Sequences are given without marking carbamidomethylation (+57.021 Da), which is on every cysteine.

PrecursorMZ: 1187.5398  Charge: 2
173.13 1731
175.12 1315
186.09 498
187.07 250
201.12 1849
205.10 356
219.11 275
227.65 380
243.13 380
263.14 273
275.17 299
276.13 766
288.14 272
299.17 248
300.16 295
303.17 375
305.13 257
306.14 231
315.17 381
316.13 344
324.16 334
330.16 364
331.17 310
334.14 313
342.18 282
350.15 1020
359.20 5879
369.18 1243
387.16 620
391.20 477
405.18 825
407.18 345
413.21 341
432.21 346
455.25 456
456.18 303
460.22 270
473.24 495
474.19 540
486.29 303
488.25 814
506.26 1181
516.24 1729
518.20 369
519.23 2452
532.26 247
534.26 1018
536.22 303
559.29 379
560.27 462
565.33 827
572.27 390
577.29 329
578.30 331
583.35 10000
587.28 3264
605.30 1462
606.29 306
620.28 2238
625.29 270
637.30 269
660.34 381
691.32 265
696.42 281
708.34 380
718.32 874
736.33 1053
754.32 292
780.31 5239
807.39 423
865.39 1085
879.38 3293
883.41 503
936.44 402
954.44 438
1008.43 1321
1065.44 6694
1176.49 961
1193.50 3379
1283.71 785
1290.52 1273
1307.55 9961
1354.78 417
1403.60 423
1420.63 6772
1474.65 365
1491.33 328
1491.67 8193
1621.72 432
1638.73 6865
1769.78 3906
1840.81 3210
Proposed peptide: SLEGFAMFALNQGEVCTCPSR
Assignment confidence: 99%
Chemical formula: C100H156N28O33S3 | Error: +4.2 ppm | Explained intensity: 78% | Bond coverage: 17 of 20 | Organism: Myxococcus xanthus | Neutral mass: 2373.065 Da | Order not shown by the fragments: S1-L2, G4-F5, P19-S20
Fragment ions: {"y1+": 175.12, "y3+": 359.20, "y4+": 519.23, "y5+": 620.28, "y6+": 780.31, "y7+": 879.38, "y8+": 1008.43, "y9+": 1065.44, "y10+": 1193.50, "y11+": 1307.55, "y12+": 1420.63, "y13+": 1491.67, "y14+": 1638.73, "y15+": 1769.78, "y16+": 1840.81, "b2+": 201.12, "b3+": 330.16, "b5+": 534.26, "b7+": 736.33, "b8+": 883.41, "b9+": 954.44, "y3-NH3+": 342.18, "y10-NH3+": 1176.49, "y11-NH3+": 1290.52, "y12-NH3+": 1403.60, "y13-NH3+": 1474.65, "y14-NH3+": 1621.72, "b4-H2O+": 369.18, "b5-H2O+": 516.24, "b6-H2O+": 587.28, "b7-H2O+": 718.32, "b8-H2O+": 865.39, "a2+": 173.13, "a5+": 506.26, "a7+": 708.34, "internal QG": 186.09, "internal EG": 187.07, "internal GF": 205.10, "internal FA": 219.11, "internal LE": 243.13, "internal GFA": 276.13, "internal ALN": 299.17, "internal LEG": 300.16, "internal EGF-H2O": 316.13, "internal EGF": 334.14, "internal FAM": 350.15, "internal EGFA": 405.18, "internal GFAM": 407.18}

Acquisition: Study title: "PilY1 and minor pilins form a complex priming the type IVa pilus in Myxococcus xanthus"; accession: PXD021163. Organism: Myxococcus xanthus DK 1622. Recorded for this sample: strain: DK1622 derivative. Proteins were proteolysed with trypsin. Acquired on Q Exactive.